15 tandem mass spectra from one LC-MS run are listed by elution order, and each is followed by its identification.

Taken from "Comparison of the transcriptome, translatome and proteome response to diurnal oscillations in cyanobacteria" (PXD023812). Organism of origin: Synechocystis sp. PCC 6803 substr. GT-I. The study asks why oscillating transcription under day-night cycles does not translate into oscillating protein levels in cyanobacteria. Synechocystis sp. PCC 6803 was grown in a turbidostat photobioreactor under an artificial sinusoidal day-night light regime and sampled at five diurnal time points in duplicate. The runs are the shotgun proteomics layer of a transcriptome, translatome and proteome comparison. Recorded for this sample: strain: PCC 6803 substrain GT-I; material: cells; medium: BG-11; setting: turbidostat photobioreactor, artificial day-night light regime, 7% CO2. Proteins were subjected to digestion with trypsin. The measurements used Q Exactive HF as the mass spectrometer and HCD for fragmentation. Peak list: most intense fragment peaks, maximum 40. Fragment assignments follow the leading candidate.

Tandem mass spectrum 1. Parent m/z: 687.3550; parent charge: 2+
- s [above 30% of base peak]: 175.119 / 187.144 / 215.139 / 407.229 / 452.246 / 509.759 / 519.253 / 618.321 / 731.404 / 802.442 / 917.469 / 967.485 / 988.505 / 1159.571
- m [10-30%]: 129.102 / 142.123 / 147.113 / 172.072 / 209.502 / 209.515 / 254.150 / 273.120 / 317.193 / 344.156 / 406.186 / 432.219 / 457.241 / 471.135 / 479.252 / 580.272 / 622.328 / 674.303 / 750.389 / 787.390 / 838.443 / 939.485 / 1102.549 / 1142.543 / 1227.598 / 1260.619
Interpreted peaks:
- 147.113: y1 +K
- 407.229: y3 +PY
- 838.443: b7
- 967.485: b8 +E
- 1227.598: b10 +PY
- 129.102: y1-18
- 580.272: b5-17
- 939.485: a8
Interpretation: [Gln->pyro-Glu]-QRIESIQEPYK (confidence 0.90)
Modifications: cyclisation to pyroglutamate on the N-terminus
Share of listed intensity explained: 14%
Cleavages seen: 3 of 10
Stretches of unproven order: Q1-Q7, P9-Y10

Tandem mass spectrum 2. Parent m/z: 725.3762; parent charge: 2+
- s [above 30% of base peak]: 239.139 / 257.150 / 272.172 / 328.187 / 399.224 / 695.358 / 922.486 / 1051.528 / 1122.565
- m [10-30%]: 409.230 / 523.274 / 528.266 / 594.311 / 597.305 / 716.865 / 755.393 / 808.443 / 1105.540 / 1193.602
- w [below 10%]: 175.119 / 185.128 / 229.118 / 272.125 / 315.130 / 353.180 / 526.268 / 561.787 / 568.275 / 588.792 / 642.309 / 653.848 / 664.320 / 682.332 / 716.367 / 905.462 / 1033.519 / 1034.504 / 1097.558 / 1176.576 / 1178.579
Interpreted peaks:
- 175.119: y1 +R
- 272.172: y2 +P
- 409.230: y3 +H
- 523.274: y4 +N
- 594.311: y5 +A
- 695.358: y6 +T
- 808.443: y7 +L
- 922.486: y8 +N
- 1051.528: y9 +E
- 526.268: y9^2
- 1122.565: y10 +A
- 561.787: y10^2
- 1193.602: y11 +A
- 597.305: y11^2
- 653.848: y12^2 +I
- 257.150: b2 +[Acetyl]-TI
- 328.187: b3 +A
- 399.224: b4 +A
- 528.266: b5 +E
- 642.309: b6 +N
- 755.393: b7 +L
- 1178.579: b11
- 905.462: y8-17
- 1033.519: y9-18
- 1034.504: y9-17
- 1105.540: y10-17
- 1176.576: y11-17
- 588.792: y11-17^2
- 239.139: b2-18
- 716.367: prec-18^2
- 716.865: prec-17^2
- 185.128: IA internal
- 272.125: AAE internal
- 315.130: AEN internal
Interpretation: [Acetyl]-TIAAENLTANHPR (confidence 0.99)
Modifications: acetylation on the N-terminus
Share of listed intensity explained: 96%
Cleavages seen: 12 of 12
Stretches of unproven order: none

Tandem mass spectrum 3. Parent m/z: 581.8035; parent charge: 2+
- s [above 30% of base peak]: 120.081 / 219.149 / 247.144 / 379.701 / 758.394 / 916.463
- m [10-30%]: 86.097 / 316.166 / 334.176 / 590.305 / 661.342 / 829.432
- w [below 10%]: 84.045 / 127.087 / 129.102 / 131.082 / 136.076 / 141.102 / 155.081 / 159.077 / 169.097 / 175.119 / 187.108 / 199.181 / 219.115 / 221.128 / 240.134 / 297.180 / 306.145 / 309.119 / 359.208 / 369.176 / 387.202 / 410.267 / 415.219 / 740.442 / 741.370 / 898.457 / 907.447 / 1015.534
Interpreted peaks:
- 175.119: y1 +R
- 590.305: y5
- 661.342: y6 +A
- 758.394: y7 +P
- 379.701: y7^2
- 829.432: y8 +A
- 415.219: y8^2
- 916.463: y9 +S
- 1015.534: y10 +V
- 247.144: b2 +FV
- 334.176: b3 +S
- 741.370: y7-17
- 898.457: y9-18
- 316.166: b3-18
- 387.202: b4-18
- 219.149: a2
- 131.082: SA-28 internal
- 141.102: AP-28 internal
- 159.077: SA internal
- 169.097: AP internal
- 187.108: VS internal
- 240.134: APA internal
- 120.081: F immonium
Interpretation: FVSAPAGATWR (confidence 0.99)
Modifications: none
Share of listed intensity explained: 91%
Cleavages seen: 7 of 10
Stretches of unproven order: G7-W10

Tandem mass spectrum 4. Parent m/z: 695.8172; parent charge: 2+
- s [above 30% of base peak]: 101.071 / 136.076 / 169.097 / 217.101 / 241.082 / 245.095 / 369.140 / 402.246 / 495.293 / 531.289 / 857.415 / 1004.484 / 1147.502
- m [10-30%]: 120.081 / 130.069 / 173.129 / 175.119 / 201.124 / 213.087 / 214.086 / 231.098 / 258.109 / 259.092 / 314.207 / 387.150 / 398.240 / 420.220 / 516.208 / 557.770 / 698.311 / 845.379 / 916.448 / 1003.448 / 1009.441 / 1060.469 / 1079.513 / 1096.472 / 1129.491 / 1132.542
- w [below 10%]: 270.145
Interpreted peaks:
- 175.119: y1 +R
- 402.246: y4 +GGI
- 531.289: y5 +E
- 857.415: y7 +YY
- 1004.484: y8 +F
- 1132.542: y9 +Q
- 259.092: b2 +EE
- 387.150: b3 +Q
- 557.770: y9-18^2
- 241.082: b2-18
- 369.140: b3-18
- 516.208: b4-18
- 231.098: a2
- 258.109: EQ internal
- 101.071: Q immonium
- 120.081: F immonium
- 136.076: Y immonium
Interpretation: EEQFYYEGGIR (confidence 0.99)
Modifications: none
Share of listed intensity explained: 51%
Cleavages seen: 6 of 10
Stretches of unproven order: G8-I10

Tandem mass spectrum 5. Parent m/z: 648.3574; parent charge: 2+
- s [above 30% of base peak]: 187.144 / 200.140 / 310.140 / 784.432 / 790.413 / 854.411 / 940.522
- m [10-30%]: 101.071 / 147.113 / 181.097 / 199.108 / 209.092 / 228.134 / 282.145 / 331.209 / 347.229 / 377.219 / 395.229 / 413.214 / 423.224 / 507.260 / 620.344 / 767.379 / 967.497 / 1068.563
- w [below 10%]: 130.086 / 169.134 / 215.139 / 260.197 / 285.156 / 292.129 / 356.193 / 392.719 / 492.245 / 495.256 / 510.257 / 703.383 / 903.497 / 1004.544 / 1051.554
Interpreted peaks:
- 331.209: y3 +GVR
- 784.432: y7
- 392.719: y7^2
- 940.522: y9 +GV
- 228.134: b2 +NL
- 356.193: b3 +Q
- 413.214: b4 +G
- 1051.554: y10-17
- 495.256: b5-17
- 200.140: a2
- 285.156: QGV internal
- 101.071: Q immonium
Interpretation: NLQGVPQIDGVR (confidence 0.90)
Modifications: none
Share of listed intensity explained: 35%
Cleavages seen: 5 of 11
Stretches of unproven order: N1-L2, P6-D9, G10-R12
Likely also present: EPTLSM[Oxidation]IC[Carbamidomethyl]SIK/2 at m/z 647.82, with y1 147.113, y2 260.197, y3 347.229, y4 507.260, y5 620.344, y6 767.379, y7 854.411, y8 967.497

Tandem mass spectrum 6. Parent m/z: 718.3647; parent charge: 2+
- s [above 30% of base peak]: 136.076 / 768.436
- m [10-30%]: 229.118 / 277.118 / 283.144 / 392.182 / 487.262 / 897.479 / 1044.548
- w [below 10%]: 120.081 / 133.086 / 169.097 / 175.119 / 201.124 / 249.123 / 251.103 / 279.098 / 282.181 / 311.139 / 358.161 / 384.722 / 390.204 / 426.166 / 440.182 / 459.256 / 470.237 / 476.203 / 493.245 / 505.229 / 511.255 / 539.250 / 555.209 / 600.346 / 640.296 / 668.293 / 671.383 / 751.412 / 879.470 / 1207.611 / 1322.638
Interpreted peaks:
- 175.119: y1 +R
- 487.262: y4 +PNT
- 600.346: y5 +L
- 671.383: y6 +A
- 768.436: y7 +P
- 384.722: y7^2
- 897.479: y8 +E
- 1044.548: y9 +F
- 1207.611: y10 +Y
- 1322.638: y11 +D
- 229.118: b2 +ID
- 392.182: b3 +Y
- 539.250: b4 +F
- 668.293: b5 +E
- 470.237: y4-17
- 751.412: y7-17
- 879.470: y8-18
- 201.124: a2
- 511.255: a4
- 640.296: a5
- 169.097: PA internal
- 249.123: FE-28 internal
- 251.103: DY-28 internal
- 277.118: FE internal
- 279.098: DY internal
- 282.181: PAL internal
- 283.144: YF-28 internal
- 311.139: YF internal
- 426.166: DYF internal
- 440.182: YFE internal
- 555.209: DYFE internal
- 120.081: F immonium
- 136.076: Y immonium
Interpretation: IDYFEPALPNTR (confidence 0.99)
Modifications: none
Share of listed intensity explained: 96%
Cleavages seen: 9 of 11
Stretches of unproven order: P9-T11

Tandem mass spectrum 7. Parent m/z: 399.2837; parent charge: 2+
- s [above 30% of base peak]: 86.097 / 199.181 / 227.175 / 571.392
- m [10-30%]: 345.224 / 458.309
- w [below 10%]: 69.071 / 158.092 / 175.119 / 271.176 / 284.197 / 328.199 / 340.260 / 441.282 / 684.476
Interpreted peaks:
- 175.119: y1 +R
- 345.224: y3 +GL
- 458.309: y4 +L
- 571.392: y5 +I
- 684.476: y6 +L
- 227.175: b2 +IL
- 340.260: b3 +I
- 158.092: y1-17
- 271.176: y2-17
- 328.199: y3-17
- 441.282: y4-17
- 199.181: a2
- 284.197: ILG internal
- 86.097: L/I immonium
Interpretation: ILILGLR (confidence 0.95); else LLILGLR (confidence 0.05)
Mass alone cannot separate the I and L versions.
Modifications: none
Share of listed intensity explained: 99%
Cleavages seen: 5 of 6
Stretches of unproven order: G5-L6

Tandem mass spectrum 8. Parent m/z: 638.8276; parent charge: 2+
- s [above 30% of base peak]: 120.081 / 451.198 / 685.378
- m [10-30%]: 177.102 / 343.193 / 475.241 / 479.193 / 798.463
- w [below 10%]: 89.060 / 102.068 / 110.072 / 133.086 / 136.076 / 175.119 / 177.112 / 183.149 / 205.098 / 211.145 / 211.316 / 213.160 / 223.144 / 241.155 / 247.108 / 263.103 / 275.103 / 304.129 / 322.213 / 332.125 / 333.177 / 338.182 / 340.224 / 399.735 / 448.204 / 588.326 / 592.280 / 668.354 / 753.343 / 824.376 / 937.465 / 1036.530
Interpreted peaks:
- 175.119: y1 +R
- 338.182: y2 +Y
- 475.241: y3 +H
- 588.326: y4 +L
- 685.378: y5 +P
- 343.193: y5^2
- 798.463: y6 +L
- 399.735: y6^2
- 275.103: b2 +[Gln->pyro-Glu]-QY
- 332.125: b3 +G
- 479.193: b4 +F
- 592.280: b5 +L
- 668.354: y5-17
- 247.108: a2
- 304.129: a3
- 451.198: a4
- 177.102: GF-28 internal
- 183.149: LP-28 internal
- 205.098: GF internal
- 211.145: LP internal
- 110.072: H immonium
- 120.081: F immonium
- 136.076: Y immonium
Interpretation: [Gln->pyro-Glu]-QYGFLPLHYR (confidence 0.99)
Modifications: cyclisation to pyroglutamate on the N-terminus
Share of listed intensity explained: 83%
Cleavages seen: 8 of 9
Stretches of unproven order: Q1-Y2

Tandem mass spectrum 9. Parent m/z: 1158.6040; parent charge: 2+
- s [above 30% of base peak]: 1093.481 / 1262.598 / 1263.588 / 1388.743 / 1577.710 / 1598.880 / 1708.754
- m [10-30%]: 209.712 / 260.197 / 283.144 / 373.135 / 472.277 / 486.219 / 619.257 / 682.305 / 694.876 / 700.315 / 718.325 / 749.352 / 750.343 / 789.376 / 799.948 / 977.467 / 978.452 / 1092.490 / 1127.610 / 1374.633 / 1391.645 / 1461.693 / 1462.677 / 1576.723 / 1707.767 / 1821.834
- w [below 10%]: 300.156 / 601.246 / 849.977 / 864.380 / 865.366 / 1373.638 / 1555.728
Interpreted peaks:
- 260.197: y2 +LK
- 472.277: y4 +PD
- 1388.743: y12
- 694.876: y12^2
- 1598.880: y14 +PI
- 799.948: y14^2
- 619.257: b6
- 718.325: b7 +V
- 373.135: b4-18
- 486.219: b5-18
- 601.246: b6-18
- 700.315: b7-18
Interpretation: DSTSLDVPIPDYTQALKPDLK (confidence 0.90)
Modifications: none
Share of listed intensity explained: 38%
Cleavages seen: 5 of 20
Stretches of unproven order: D1-D6, P8-I9, P10-K17, P18-D19, L20-K21

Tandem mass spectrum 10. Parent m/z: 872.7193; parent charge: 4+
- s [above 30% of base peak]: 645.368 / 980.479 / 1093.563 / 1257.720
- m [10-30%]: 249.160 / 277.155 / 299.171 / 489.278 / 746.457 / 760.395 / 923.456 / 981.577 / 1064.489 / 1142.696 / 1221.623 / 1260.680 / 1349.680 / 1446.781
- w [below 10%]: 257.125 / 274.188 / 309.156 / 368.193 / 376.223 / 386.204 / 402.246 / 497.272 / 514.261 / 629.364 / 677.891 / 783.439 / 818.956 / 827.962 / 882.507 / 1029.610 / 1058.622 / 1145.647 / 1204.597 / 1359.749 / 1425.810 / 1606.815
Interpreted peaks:
- 274.188: y2 +VR
- 402.246: y3 +Q
- 489.278: y4 +S
- 645.368: y6 +GV
- 760.395: y7 +D
- 923.456: y8 +Y
- 980.479: y9 +G
- 1093.563: y10 +L
- 1221.623: y11 +Q
- 1349.680: y12 +Q
- 1606.815: y15 +SGL
- 277.155: b2 +IY
- 376.223: b3 +V
- 746.457: b6 +TLR
- 1029.610: b9 +PSV
- 1142.696: b10 +L
- 1257.720: b11 +D
- 629.364: b11^2
- 677.891: b12^2 +P
- 1425.810: b13 +A
- 827.962: b16^2 +GTA
- 1204.597: y11-17
- 783.439: b15-18^2
- 818.956: b16-18^2
- 249.160: a2
- 257.125: QQ internal
- 299.171: AVQ internal
- 386.204: AVQS internal
- 497.272: PAGTAV internal
Interpretation: IYVTLRPSVLDPAGTAVQSGLQQLGYDGVSQVR (confidence 0.99)
Modifications: none
Share of listed intensity explained: 84%
Cleavages seen: 20 of 32
Stretches of unproven order: I1-Y2, T4-R6, P7-V9, G14-A16, V17-Q18, S19-L21, G28-V29, V32-R33

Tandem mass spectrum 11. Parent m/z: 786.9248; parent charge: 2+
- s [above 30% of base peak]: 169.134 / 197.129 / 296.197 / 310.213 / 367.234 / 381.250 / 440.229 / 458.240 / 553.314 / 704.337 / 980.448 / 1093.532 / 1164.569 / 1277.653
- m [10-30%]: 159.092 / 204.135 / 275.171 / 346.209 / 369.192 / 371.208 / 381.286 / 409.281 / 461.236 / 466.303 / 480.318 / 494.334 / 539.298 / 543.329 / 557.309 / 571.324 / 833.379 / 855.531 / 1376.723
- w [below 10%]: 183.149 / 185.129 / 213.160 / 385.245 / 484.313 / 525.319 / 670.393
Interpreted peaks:
- 204.135: y2 +GK
- 275.171: y3 +A
- 346.209: y4 +A
- 461.236: y5 +D
- 704.337: y7 +GW
- 833.379: y8 +E
- 980.448: y9 +F
- 1093.532: y10 +L
- 1164.569: y11 +A
- 1277.653: y12 +I
- 1376.723: y13 +V
- 197.129: b2 +VP
- 296.197: b3 +V
- 409.281: b4 +I
- 480.318: b5 +A
- 169.134: a2
- 381.286: a4
- 185.129: IA internal
- 213.160: VI internal
- 310.213: PVI internal
- 381.250: PVIA internal
- 494.334: PVIAL internal
- 159.092: W immonium
Interpretation: VPVIALFEGWDAAGK (confidence 0.99)
Modifications: none
Share of listed intensity explained: 70%
Cleavages seen: 11 of 14
Stretches of unproven order: V1-P2, G9-W10, G14-K15

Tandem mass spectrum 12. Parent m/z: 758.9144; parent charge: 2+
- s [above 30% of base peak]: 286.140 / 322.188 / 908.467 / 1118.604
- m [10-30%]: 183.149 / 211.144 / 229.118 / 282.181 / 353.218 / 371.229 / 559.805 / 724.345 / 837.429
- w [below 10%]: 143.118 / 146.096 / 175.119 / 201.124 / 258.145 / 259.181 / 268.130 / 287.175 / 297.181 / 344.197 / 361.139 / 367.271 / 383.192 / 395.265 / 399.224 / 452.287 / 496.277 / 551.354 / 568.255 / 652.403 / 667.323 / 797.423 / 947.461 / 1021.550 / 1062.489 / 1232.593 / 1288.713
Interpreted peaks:
- 175.119: y1 +R
- 322.188: y2 +F
- 568.255: y4 +MD
- 667.323: y5 +V
- 724.345: y6 +G
- 837.429: y7 +L
- 908.467: y8 +A
- 1021.550: y9 +I
- 1118.604: y10 +P
- 559.805: y10^2
- 1288.713: y12 +GL
- 229.118: b2 +LD
- 286.140: b3 +G
- 399.224: b4 +L
- 496.277: b5 +P
- 268.130: b3-18
- 201.124: a2
- 258.145: a3
- 371.229: a4
- 183.149: LP-28 internal
- 211.144: LP internal
- 282.181: PIA internal
- 383.192: DGLP internal
- 395.265: LPIA internal
- 452.287: PIALG internal
- 551.354: PIALGV internal
Interpretation: LDGLPIALGVMDFR (confidence 0.99)
Modifications: none
Share of listed intensity explained: 86%
Cleavages seen: 11 of 13
Stretches of unproven order: L1-D2, M11-D12

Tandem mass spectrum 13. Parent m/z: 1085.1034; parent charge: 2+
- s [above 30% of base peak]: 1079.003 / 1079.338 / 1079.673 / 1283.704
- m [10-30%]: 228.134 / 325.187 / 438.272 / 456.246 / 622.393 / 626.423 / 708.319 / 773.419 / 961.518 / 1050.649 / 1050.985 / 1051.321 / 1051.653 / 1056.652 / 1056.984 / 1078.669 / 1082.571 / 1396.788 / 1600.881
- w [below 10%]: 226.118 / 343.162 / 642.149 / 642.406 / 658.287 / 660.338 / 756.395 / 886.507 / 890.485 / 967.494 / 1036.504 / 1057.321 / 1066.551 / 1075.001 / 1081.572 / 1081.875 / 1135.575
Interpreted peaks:
- 626.423: y6
- 1283.704: y12
- 1396.788: y13 +I
- 1600.881: y15 +GF
- 228.134: b2 +IN
- 456.246: b4 +LD
- 773.419: b7 +LGF
- 886.507: b8 +I
- 756.395: b7-17
- 343.162: NLD internal
- 658.287: PLTDC[Carbamidomethyl]A internal
Interpretation: INLDLGFIPLTDC[Carbamidomethyl]APLVVAK (confidence 0.90)
Modifications: carbamidomethylation on C13
Share of listed intensity explained: 36%
Cleavages seen: 6 of 19
Stretches of unproven order: I1-N2, L3-D4, G6-F7, P9-A14, P15-K20

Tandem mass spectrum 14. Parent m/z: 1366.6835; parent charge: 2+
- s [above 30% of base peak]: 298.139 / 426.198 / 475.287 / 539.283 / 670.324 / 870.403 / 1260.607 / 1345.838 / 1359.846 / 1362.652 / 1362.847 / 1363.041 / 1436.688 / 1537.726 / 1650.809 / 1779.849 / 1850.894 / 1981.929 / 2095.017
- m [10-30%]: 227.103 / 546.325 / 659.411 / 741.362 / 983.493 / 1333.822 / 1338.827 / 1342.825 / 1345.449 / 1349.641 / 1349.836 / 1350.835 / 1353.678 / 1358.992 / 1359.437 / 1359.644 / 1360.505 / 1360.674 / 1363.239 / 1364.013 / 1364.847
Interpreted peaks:
- 475.287: y5
- 546.325: y6 +A
- 659.411: y7 +L
- 1436.688: y13
- 1537.726: y14 +T
- 1650.809: y15 +I
- 1779.849: y16 +E
- 1850.894: y17 +A
- 1981.929: y18 +M
- 2095.017: y19 +L
- 1260.607: y23^2
- 298.139: PEA internal
- 426.198: PEAQ internal
- 539.283: PEAQL internal
- 670.324: PEAQLM internal
Interpretation: LVPEAQLMAEITC[Carbamidomethyl]DEMLELASLGAK (confidence 0.90)
Modifications: carbamidomethylation on C13
Share of listed intensity explained: 49%
Cleavages seen: 11 of 24
Stretches of unproven order: L1-V2, P3-Q6, C13-E18, S21-K25

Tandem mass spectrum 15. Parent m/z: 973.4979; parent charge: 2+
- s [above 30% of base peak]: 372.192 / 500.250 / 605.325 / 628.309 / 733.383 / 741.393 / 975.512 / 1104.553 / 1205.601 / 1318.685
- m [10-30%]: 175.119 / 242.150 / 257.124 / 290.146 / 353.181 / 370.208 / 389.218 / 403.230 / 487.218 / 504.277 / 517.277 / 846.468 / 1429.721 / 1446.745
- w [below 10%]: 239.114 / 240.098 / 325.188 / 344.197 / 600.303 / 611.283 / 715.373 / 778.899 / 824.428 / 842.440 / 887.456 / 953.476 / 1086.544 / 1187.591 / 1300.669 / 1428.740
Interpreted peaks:
- 175.119: y1 +R
- 290.146: y2 +D
- 403.230: y3 +L
- 504.277: y4 +T
- 605.325: y5 +T
- 733.383: y6 +Q
- 846.468: y7 +L
- 975.512: y8 +E
- 1104.553: y9 +E
- 1205.601: y10 +T
- 1318.685: y11 +L
- 1446.745: y12 +Q
- 372.192: b3 +[Gln->pyro-Glu]-QFL
- 500.250: b4 +Q
- 628.309: b5 +Q
- 741.393: b6 +L
- 842.440: b7 +T
- 715.373: y6-18
- 1086.544: y9-18
- 1187.591: y10-18
- 1300.669: y11-18
- 1428.740: y12-18
- 1429.721: y12-17
- 778.899: y13-18^2
- 611.283: b5-17
- 824.428: b7-18
- 953.476: b8-18
- 344.197: a3
- 242.150: LQ internal
- 257.124: QQ internal
- 370.208: LQQ internal
- 389.218: FLQ internal
- 517.277: FLQQ internal
Interpretation: [Gln->pyro-Glu]-QFLQQLTEELQTTLDR (confidence 0.99)
Modifications: cyclisation to pyroglutamate on the N-terminus
Share of listed intensity explained: 93%
Cleavages seen: 13 of 15
Stretches of unproven order: Q1-L3